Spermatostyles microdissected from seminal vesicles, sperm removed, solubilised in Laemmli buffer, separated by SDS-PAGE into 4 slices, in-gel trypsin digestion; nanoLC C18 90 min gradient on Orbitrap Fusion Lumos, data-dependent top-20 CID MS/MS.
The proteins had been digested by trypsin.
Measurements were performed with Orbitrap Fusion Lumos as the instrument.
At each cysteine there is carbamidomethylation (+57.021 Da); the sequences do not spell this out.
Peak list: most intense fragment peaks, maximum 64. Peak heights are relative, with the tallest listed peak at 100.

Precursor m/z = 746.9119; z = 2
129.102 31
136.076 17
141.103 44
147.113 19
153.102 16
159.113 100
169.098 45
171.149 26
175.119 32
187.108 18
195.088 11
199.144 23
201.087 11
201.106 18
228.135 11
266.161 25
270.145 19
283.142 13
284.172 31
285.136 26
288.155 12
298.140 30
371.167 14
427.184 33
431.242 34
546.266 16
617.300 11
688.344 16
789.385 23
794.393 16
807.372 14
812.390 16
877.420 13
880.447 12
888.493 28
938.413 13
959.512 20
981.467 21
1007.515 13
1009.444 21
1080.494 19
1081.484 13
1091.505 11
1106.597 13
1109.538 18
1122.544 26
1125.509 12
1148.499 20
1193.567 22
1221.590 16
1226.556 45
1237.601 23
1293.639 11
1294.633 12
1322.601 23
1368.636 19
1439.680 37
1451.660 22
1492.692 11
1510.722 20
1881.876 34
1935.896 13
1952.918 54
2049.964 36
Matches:
1. SVTVFAPANLAFQK (90%)
Formula: C70H109N17O19 | Explained intensity: 20% | Bond coverage: 5 of 13 | From protein: FAS1 domain-containing protein (g.35315, A0A1B6G522) | Location: 19-32 | Observed mass: 1491.809 Da | Order taken from the database: S1-V2, F5-A6, P7-Q13
Labelled peaks:
mz,ion
147.113,y1
888.493,y8
1106.597,y10
187.108,b2
288.155,b3
129.102,y1-H2O
169.098,b2-H2O
270.145,b3-H2O
159.113,a2